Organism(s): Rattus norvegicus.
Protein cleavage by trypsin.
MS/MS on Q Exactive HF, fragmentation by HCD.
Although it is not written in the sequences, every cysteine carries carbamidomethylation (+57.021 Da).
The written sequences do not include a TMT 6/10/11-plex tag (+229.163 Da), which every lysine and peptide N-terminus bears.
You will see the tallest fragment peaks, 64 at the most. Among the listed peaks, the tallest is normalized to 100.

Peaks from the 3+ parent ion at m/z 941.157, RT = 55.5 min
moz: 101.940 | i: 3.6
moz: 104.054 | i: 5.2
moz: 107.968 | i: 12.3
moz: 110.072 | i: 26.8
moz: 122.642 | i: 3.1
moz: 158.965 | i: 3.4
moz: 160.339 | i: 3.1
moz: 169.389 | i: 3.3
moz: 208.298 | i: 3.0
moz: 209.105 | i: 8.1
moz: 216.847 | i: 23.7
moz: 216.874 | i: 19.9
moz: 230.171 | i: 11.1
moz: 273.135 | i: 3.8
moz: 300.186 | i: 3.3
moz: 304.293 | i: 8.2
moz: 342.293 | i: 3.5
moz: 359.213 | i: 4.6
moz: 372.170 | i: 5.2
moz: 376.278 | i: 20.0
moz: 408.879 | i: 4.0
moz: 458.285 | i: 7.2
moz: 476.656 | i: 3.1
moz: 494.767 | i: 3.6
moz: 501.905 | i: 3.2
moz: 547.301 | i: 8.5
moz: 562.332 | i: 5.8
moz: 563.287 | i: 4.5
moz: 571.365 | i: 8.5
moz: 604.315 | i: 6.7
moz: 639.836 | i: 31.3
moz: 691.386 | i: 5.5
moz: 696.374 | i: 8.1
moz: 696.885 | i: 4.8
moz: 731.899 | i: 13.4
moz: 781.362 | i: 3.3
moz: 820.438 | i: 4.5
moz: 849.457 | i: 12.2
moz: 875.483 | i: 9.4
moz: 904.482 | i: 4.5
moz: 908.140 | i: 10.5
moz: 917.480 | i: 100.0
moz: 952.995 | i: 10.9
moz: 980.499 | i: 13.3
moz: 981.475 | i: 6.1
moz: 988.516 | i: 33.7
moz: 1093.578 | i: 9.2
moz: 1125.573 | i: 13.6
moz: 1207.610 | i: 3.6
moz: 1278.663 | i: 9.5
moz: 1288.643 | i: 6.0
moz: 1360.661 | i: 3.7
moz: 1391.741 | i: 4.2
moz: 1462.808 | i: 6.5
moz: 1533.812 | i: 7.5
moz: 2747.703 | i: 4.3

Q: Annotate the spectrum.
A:
376.28  y1+ +K
562.33  y3+ +AD
691.39  y4+ +E
820.44  y5+ +E
917.48  y6+ +P
988.52  y7+ +A
494.77  y7++
1125.57  y8+ +H
563.29  y8++
1288.64  y9+ +Y
359.21  b1+ +E
458.29  b2+ +V
571.37  b3+ +I
849.46  b5+ +YD
980.50  b6+ +M
1093.58  b7+ +L
1207.61  b8+ +N
1278.66  b9+ +A
1391.74  b10+ +L
1462.81  b11+ +A
1533.81  b12+ +A
953.00  b15++ +YHA
209.11  int. HA
372.17  int. AYH
104.05  imm(M)
110.07  imm(H)
230.17  whole tag

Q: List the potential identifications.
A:
#1 EVIYDMLNALAAYHAPEEADK, 99%

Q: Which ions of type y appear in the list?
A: y1, y3, y4, y5, y6, y7, y8 and y9.

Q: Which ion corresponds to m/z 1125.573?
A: At m/z 1125.573: y8+, corresponding to the last 8 residues (HAPEEADK), charge 1+.

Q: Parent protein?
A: E3 ubiquitin-protein ligase HUWE1 (Huwe1, P51593), residues 2020 to 2040; number of other genes with the same peptide: 1.

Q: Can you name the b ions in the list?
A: b1, b2, b3, b5, b6, b7, b8, b9, b10, b11, b12 and b15.